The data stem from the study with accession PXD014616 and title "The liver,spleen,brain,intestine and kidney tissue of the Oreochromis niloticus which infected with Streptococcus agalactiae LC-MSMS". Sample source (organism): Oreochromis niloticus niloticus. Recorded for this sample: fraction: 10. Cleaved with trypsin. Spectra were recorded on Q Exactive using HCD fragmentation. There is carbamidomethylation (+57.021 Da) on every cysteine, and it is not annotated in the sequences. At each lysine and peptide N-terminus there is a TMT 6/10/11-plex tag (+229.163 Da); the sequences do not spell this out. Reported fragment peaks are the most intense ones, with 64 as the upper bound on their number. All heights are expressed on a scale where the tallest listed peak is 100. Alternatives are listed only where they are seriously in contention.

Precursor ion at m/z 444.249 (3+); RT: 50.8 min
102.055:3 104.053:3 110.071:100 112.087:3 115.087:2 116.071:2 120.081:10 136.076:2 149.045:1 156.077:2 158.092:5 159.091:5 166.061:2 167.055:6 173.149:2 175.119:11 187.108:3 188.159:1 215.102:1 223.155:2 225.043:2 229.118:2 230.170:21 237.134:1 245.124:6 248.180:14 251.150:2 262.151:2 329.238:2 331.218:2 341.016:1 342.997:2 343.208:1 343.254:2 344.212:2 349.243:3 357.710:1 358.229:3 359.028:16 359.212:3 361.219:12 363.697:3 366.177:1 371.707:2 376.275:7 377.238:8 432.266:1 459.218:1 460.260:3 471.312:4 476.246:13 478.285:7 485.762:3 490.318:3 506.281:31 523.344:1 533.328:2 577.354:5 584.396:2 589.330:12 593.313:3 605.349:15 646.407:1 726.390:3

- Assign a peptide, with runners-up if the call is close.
  #1 FEVHLDVSR [99%]

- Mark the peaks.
  102.055 = E immonium; 110.071 = H immonium; 112.087 = R-NH3 immonium; 120.081 = F immonium; 158.092 = y1-NH3; 175.119 = y1; 187.108 = VS internal; 215.102 = DV internal; 223.155 = HL-CO internal; 229.118 = EV internal; 230.170 = tag ion; 237.134 = VH internal; 245.124 = y2-NH3; 251.150 = HL internal; 262.151 = y2; 343.208 = y3-H2O; 349.243 = a1; 361.219 = y3; 363.697 = y6²⁺; 366.177 = EVH internal; 371.707 = b4²⁺; 377.238 = b1; 459.218 = y4-NH3; 476.246 = y4; 478.285 = a2; 485.762 = b6²⁺; 506.281 = b2; 577.354 = a3; 589.330 = y5; 605.349 = b3; 726.390 = y6

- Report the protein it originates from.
  NID domain-containing protein (nmi, I3KLF5), residues 219 to 227.

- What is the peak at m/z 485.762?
  mz=485.762; ion=b6²⁺; description=the first 6 residues (FEVHLD), charge 2+

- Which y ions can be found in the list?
  y1, y2, y3, y4, y5 and y6.